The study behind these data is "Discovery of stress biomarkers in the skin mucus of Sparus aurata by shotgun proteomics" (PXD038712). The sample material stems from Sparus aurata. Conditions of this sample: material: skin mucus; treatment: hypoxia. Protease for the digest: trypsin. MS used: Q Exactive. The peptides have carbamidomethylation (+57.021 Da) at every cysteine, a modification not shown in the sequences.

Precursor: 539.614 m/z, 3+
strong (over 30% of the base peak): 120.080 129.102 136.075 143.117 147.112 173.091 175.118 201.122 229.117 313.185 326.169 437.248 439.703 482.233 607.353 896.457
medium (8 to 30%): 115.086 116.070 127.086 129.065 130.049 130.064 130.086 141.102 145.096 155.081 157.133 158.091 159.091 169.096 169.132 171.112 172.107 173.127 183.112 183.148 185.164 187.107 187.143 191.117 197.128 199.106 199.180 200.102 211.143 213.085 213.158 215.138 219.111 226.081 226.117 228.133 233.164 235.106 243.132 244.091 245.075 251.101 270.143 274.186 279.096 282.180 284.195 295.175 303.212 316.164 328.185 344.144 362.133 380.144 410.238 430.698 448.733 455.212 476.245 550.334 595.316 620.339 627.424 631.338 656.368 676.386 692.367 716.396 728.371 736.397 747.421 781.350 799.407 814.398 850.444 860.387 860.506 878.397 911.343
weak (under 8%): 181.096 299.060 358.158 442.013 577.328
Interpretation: QAIPLDENEGIYVR
Est. probability: 0.99
Modified residues: none | Share of listed intensity explained: 25% | Backbone bonds with an ion: 10 of 13 | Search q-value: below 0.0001 | Protein's organism: Sparus aurata | Precursor neutral mass: 1615.820 Da
Fragment ions:
* 136.075 = imm Y
* 175.118 = y1
* 607.353 = y5
* 437.248 = y3
* 326.169 = internal PLD
* 313.185 = b3
* 200.102 = b2
* 158.091 = y1-17
* 736.397 = y6
* 550.334 = y4
* 274.186 = y2
* 410.238 = b4
* 850.444 = y7
* 295.175 = b3-18
* 455.212 = internal PLDE
* 172.107 = a2
* 620.339 = b6-18
* 282.180 = internal AIP
* 358.158 = internal LDE